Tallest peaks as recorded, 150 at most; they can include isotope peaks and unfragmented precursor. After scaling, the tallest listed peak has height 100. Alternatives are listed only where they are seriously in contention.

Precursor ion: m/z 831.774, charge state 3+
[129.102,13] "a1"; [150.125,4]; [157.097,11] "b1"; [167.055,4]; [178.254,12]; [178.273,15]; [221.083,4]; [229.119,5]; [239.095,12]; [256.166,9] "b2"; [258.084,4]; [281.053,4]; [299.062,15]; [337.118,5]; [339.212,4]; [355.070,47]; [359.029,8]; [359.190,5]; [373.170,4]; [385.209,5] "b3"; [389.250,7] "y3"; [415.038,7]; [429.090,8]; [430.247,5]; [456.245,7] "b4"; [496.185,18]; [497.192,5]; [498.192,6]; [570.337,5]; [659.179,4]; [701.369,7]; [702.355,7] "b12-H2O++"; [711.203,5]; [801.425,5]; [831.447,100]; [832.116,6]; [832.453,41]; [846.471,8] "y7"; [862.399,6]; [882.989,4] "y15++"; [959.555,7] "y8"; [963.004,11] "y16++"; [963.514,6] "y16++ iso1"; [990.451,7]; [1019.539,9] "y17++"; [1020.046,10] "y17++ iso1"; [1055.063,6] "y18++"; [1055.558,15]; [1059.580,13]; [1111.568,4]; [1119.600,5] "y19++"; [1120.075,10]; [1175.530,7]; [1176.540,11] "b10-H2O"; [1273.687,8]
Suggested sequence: [Carbamyl]-LVEALC[Carbamidomethyl]AEHQINLIKVDDNKK - very low, 35%

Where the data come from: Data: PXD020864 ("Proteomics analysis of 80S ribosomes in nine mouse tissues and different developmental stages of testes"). The sample was sourced from Mus musculus. Recorded for this sample: material: liver; time: adult; extract: 80S ribosome (monosome) proteins. Proteins were cut into peptides with trypsin. Instrument used: Orbitrap Fusion Lumos. Fragmentation used: HCD.